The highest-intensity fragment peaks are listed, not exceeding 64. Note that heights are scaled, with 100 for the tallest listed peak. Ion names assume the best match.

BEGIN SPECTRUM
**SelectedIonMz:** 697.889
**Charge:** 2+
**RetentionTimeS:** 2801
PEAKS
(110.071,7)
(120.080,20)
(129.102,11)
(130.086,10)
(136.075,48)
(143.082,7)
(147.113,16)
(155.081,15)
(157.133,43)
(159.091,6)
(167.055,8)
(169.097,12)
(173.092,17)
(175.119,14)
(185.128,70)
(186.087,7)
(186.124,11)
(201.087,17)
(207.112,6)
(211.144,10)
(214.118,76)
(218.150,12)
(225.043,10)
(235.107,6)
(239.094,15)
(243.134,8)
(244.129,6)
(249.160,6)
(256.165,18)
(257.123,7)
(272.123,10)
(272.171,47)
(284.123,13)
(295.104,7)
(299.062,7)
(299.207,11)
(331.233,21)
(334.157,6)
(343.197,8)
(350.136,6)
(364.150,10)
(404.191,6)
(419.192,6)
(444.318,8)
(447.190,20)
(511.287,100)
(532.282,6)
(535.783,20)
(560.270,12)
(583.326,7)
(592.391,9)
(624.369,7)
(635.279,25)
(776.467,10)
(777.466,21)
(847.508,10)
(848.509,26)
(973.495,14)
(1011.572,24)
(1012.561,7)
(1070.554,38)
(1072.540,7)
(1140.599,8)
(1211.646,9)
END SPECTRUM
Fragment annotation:
- 120.080: immonium F
- 129.102: y1-H2O
- 130.086: y1-NH3
- 136.075: immonium Y
- 147.113: y1
- 157.133: a2
- 185.128: b2
- 218.150: y2
- 256.165: b3
- 257.123: int(AGQ)
- 272.123: int(AAE)
- 331.233: y3
- 364.150: int(AEY)
- 404.191: int(AGQF)
- 444.318: y4
- 776.467: y7
- 847.508: y8
Rank 1: LAAEYAGQFILAK
Posterior probability: 0.80
Alternatives: LAAEYAGQFLLAK (confidence 0.15)

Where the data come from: Digested with trypsin. Acquired on Q Exactive with HCD.